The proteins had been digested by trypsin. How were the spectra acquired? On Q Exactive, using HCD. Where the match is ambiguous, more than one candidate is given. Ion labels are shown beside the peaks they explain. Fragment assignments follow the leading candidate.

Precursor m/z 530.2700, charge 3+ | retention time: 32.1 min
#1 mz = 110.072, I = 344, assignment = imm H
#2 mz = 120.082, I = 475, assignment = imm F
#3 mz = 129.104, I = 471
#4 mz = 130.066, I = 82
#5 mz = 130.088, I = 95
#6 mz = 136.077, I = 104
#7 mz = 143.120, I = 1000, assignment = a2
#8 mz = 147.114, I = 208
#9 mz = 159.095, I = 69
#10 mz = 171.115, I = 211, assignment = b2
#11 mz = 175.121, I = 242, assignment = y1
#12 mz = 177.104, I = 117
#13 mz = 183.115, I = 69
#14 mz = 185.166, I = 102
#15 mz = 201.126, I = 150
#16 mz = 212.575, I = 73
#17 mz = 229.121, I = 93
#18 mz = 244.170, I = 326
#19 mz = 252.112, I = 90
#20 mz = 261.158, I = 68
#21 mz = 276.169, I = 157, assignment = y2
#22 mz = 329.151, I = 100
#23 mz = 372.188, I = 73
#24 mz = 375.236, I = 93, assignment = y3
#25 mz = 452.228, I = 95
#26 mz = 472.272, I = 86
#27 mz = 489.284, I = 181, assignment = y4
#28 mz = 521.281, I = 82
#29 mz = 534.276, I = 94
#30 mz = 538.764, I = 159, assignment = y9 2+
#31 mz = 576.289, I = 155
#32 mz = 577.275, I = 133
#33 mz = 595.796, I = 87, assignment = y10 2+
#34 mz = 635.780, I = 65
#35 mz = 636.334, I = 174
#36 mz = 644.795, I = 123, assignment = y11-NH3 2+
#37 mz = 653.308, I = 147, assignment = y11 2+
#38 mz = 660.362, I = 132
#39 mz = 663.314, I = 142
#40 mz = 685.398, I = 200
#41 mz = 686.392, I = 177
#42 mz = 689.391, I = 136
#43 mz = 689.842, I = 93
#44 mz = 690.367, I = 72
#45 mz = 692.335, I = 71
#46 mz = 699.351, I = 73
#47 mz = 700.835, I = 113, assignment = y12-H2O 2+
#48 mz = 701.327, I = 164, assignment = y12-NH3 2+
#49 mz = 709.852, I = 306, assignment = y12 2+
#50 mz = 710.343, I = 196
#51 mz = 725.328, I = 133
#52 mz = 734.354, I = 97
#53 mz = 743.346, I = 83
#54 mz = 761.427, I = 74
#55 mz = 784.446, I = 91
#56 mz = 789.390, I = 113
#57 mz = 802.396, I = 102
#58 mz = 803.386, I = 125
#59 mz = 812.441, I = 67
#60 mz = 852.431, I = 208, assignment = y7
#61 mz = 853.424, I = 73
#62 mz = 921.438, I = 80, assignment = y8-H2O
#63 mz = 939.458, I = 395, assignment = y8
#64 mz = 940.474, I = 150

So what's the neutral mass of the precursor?
1587.788 Da, the result of (m/z minus 1.00728) times 3.

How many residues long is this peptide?
It contains 14 residues.

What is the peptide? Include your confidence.
GLLDNHSSEFNVTR
Confidence: 0.99

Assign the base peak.
m/z 143.120 represents a2, namely the first 2 residues (GL), charge 1+, minus CO.

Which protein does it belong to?
Lon protease homolog, mitochondrial (LONP1, P36776), residues 446 to 459.

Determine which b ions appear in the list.
b2.